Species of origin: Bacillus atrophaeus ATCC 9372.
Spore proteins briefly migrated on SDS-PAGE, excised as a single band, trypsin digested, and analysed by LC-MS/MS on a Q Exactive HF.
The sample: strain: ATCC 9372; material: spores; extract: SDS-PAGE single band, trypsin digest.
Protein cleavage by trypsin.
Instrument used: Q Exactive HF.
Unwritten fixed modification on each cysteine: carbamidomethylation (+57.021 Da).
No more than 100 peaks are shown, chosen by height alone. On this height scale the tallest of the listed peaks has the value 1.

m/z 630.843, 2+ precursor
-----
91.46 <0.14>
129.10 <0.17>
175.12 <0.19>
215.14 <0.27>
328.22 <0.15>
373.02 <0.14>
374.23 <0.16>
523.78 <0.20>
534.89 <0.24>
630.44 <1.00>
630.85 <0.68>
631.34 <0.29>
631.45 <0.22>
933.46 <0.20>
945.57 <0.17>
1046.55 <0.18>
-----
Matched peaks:
129.10 y1-H2O
215.14 b2
328.22 b3
523.78 y8^2
630.85 p^2
631.34 p^2 iso1
933.46 y7
1046.55 y8
Possible identities: {"ITIEDKREEK": 0.60}
Precursor neutral mass: 1259.671 Da